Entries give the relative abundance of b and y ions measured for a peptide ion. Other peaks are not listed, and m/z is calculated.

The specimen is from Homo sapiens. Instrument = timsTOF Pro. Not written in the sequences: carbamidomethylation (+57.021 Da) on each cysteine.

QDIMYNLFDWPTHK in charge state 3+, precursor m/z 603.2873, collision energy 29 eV
244.09 709 b2
284.17 634 y2
392.19 451 y6(2+)
465.73 999 y7(2+)
482.27 129 y4
488.22 988 b4
651.28 387 b5
660.82 859 y10(2+)
668.35 698 y5
765.32 569 b6
783.38 902 y6
930.45 559 y7
1043.53 344 y8

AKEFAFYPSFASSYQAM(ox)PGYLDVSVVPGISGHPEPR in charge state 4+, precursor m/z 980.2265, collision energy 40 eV
272.17 999 y2
475.25 345 y9(2+)
498.27 360 y4
523.77 632 y10(2+)
547.29 309 b5
573.31 228 y11(2+)
692.35 213 y6
694.36 698 b6
798.87 632 b14(2+)
857.42 367 b7
898.42 529 b16(2+)
939.99 771 y18(2+)
988.52 470 y19(2+)
1046.54 448 y10
1062.03 859 y20(2+)
1161.58 610 y22(2+)
1188.57 426 b10

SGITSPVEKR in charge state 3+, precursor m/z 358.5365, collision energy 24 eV
303.21 334 y2
314.69 999 y5(2+)
408.73 436 y7(2+)
432.26 202 y3
531.32 559 y4
628.38 713 y5
715.41 136 y6
816.46 357 y7